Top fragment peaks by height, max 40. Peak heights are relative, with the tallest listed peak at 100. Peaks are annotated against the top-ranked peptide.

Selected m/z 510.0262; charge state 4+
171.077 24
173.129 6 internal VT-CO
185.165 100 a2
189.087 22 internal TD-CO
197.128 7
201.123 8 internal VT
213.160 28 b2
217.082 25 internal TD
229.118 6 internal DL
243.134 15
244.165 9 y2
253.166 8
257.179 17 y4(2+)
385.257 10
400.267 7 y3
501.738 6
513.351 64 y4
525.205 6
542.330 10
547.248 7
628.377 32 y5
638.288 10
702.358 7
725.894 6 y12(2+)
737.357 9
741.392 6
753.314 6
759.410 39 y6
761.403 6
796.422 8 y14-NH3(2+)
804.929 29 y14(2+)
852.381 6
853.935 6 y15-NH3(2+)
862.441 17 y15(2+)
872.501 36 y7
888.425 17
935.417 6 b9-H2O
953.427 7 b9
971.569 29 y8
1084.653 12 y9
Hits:
1) LVTDGTDNHLVLMDLRPK [very strong]
PTMs: none
Calculated mass: 2036.0725 Da
Precursor error: +1.6 ppm
Matched intensity: 77%
Backbone bonds with an ion: 12 of 17
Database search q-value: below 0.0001
Protein: Serine hydroxymethyltransferase (NEMVEDRAFT_v1g129467, A7SS63)
Location: 338-355
Organism: Nematostella vectensis
Neutral mass: 2036.076 Da

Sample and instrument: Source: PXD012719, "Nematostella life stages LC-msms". This sample is of Nematostella vectensis origin. The peptides come from proteins digested with trypsin. The spectra come from Q Exactive, and fragmentation was by HCD.